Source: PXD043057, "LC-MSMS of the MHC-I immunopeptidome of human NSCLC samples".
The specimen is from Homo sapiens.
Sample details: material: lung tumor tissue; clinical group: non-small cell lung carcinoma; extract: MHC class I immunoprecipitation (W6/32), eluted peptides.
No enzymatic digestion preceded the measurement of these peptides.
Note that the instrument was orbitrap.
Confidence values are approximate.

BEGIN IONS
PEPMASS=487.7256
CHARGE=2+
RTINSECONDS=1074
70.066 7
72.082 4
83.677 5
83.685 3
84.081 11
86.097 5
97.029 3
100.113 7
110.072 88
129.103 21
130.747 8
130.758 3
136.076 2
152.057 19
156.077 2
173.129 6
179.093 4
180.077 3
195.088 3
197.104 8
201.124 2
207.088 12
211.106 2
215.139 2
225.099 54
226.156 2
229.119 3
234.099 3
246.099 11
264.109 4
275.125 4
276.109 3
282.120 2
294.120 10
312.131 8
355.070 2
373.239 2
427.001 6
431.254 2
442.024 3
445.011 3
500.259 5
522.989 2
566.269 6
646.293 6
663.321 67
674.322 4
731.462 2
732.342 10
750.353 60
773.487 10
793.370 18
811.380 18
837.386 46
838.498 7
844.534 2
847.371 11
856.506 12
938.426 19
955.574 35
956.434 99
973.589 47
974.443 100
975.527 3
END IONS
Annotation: 566.269: y6, 663.321: y7 +P, 750.353: y8 +S, 837.386: y9 +S, 225.099: b2 +HS, 312.131: b3 +S, 793.370: b9, 275.125: y6-NH3 2+, 646.293: y7-NH3, 732.342: y8-H2O, 207.088: b2-H2O, 294.120: b3-H2O, 197.104: a2, 974.443: p, 70.066: P immonium, 110.072: H immonium, 136.076: Y immonium
Plausible peptides:
1) HSSPGGGGRY [99%]
Mass error: +0.1 ppm; Backbone bonds with an ion: 5 of 9; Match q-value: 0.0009; Species: Homo sapiens; Neutral mass: 973.437 Da; Stretches of unproven order: G5-R9